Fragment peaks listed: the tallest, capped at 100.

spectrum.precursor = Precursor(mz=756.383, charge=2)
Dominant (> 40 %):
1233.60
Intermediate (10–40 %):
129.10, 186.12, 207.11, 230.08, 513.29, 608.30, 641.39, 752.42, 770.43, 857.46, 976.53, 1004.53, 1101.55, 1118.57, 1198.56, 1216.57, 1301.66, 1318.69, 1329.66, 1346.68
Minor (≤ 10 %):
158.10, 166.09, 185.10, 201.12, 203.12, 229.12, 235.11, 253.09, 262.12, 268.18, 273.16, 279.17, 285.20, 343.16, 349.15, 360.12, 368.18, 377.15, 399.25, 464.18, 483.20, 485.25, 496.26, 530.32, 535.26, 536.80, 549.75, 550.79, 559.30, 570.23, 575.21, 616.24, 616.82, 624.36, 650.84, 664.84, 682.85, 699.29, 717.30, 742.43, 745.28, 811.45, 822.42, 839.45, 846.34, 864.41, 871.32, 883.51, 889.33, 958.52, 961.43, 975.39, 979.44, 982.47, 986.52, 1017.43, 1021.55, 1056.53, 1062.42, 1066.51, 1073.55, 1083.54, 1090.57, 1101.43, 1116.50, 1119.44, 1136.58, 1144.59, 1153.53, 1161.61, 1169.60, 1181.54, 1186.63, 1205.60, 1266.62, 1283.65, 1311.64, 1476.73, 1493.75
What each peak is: y1 (166.09); int. DL-28 (201.12); int. SF-28 (207.11); int. DL (229.12); int. ND (230.08); int. SF (235.11); int. FN (262.12); b2-17 (268.18); y2 (279.17); b2 (285.20); int. NDL (343.16); int. SFN (349.15); int. FND (377.15); b3 (399.25); int. SFND (464.18); b4-17 (496.26); b4 (513.29); b9-18(2+) (550.79); b10-18(2+) (608.30); b5-17 (624.36); b5 (641.39); b11-18(2+) (664.84); a6 (742.43); b6-18 (752.42); b6 (770.43); b7-18 (839.45); b7 (857.46); a8 (976.53); b8-18 (986.52); b8 (1004.53); a9 (1090.57); b9-17 (1101.55); b9 (1118.57); a10 (1205.60); b10-17 (1216.57); b10 (1233.60); a11 (1318.69); b11-17 (1329.66); b11 (1346.68)
Assignment: KRNNKESFNDLF [99%]
Chemical formula: C66H102N20O21; Bonds covered: 10 of 11; Protein: Probable rRNA-processing protein EBP2 homolog (C18A3.3, Q09958); Organism: Caenorhabditis elegans; Order not fixed by the main ion series: K1-R2

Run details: Organism of origin: Caenorhabditis elegans. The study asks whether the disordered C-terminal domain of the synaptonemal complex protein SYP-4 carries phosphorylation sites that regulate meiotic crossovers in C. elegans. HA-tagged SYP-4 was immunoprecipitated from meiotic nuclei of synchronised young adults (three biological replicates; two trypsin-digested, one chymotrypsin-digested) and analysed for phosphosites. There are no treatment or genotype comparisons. Sample details: strain: syp-4::ha(ie29); gfp::cosa-1(meIs8); genotype: HA-tagged SYP-4, GFP-tagged COSA-1; material: meiotic nuclei from germline; time: young adult (48 hours after L1); medium: peptone-enriched nematode growth medium with E. coli OP50; treatment: bait: anti-HA antibody (SYP-4::HA); extract: anti-HA immunoprecipitation, in-gel digestion. Cleavage enzyme: chymotrypsin.